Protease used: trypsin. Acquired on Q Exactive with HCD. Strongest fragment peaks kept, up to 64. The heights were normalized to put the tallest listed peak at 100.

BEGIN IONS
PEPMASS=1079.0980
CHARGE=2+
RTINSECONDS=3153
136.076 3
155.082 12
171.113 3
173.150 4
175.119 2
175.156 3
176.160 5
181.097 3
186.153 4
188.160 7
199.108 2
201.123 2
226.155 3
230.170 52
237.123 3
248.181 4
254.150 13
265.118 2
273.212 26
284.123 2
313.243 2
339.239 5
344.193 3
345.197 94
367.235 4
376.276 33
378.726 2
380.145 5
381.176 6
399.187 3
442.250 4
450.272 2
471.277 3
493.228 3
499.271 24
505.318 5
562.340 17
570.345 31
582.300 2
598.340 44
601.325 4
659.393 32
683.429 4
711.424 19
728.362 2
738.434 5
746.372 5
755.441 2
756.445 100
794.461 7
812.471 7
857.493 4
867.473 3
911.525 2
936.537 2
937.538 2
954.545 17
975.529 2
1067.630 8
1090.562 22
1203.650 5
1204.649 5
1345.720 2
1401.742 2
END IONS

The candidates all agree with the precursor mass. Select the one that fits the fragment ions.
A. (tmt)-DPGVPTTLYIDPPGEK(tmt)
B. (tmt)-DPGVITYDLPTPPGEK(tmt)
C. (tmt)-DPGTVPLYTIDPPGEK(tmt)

Choose B, (tmt)-DPGVITYDLPTPPGEK(tmt). Matching the b and y ions to the spectrum gives 10 for A, 19 for B and 9 for C.

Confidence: 99%
Fragment annotation: {"136.076": "Imm-Y", "155.082": "internal PG", "171.113": "internal PT-CO", "181.097": "internal PT-H2O", "199.108": "internal PT", "230.170": "tag ion", "237.123": "internal TY-CO", "254.150": "internal PGV", "265.118": "internal TY", "284.123": "internal PGE", "345.197": "b(1)", "367.235": "internal PGVI", "376.276": "y(1)", "380.145": "internal TYD", "381.176": "internal PPGE", "442.250": "b(2)", "471.277": "a(3)", "493.228": "internal ITYD", "499.271": "b(3)", "505.318": "y(2)", "562.340": "y(3)", "570.345": "a(4)", "598.340": "b(4)", "659.393": "y(4)", "683.429": "a(5)", "711.424": "b(5)", "738.434": "y(5)-H2O", "756.445": "y(5)", "794.461": "b(6)-H2O", "812.471": "b(6)", "857.493": "y(6)", "936.537": "y(7)-H2O", "937.538": "y(7)-H2O 13C", "954.545": "y(7)", "975.529": "b(7)", "1067.630": "y(8)", "1090.562": "b(8)", "1203.650": "b(9)", "1204.649": "b(9) 13C", "1345.720": "y(10)", "1401.742": "b(11)"}